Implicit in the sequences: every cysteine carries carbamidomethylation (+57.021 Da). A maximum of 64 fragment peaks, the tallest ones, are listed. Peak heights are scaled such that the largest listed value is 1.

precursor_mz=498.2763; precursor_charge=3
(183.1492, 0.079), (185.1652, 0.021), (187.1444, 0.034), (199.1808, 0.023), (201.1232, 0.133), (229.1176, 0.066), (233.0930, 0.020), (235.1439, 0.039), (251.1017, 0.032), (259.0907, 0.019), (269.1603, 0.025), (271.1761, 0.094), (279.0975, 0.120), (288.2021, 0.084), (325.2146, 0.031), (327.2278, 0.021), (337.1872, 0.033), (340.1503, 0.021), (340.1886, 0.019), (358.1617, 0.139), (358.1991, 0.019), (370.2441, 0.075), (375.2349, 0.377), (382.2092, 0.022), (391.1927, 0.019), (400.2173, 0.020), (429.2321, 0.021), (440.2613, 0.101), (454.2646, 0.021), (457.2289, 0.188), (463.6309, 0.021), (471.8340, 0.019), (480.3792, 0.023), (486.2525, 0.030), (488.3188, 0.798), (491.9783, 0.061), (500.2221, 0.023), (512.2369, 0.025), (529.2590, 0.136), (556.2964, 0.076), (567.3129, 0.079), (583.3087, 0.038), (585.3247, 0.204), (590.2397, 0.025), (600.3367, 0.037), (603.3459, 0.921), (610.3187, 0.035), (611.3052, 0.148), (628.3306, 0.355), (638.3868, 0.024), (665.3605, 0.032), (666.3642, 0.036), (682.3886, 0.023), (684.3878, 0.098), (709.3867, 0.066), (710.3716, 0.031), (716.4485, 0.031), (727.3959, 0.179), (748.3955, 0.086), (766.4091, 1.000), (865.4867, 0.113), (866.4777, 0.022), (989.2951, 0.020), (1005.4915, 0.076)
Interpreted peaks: int. LS at 201.1232, int. VE at 229.1176, int. YD-28 at 251.1017, int. EE at 259.0907, b2 at 271.1761, int. YD at 279.0975, y2 at 288.2021, int. VEE-18 at 340.1503, int. VEE at 358.1617, y3 at 375.2349, b3-18 at 382.2092, b3 at 400.2173, int. DLSI at 429.2321, int. VEEV at 457.2289, y4 at 488.3188, b4-17 at 512.2369, b4 at 529.2590, a5 at 600.3367, y5 at 603.3459, b5-18 at 610.3187, b5-17 at 611.3052, b5 at 628.3306, b6-18 at 709.3867, b6-17 at 710.3716, b6 at 727.3959, y6-18 at 748.3955, y6 at 766.4091, y7 at 865.4867, b8 at 1005.4915
Peptide: (+43.01)-KVEEVVYDLSIR
Assignment confidence: 99%
Modified residues: carbamylation on the N-terminus | Molecular formula: C66H109N17O22 | Monoisotopic mass: 1491.7933 Da | Bonds covered: 9 of 11 | Protein match: Translin (TSN, Q15631) | Location: 204-215 | Protein's organism: Homo sapiens | Neutral mass: 1491.807 Da | Order taken from the database: K1-V2, I11-R12

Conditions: Sample: Homo sapiens. Sample details: material: cell lysate tryptic digest; method: 1D RP UHPLC-MS/MS, 600 min gradient. The sample was digested using trypsin. Ion dissociation was performed by HCD.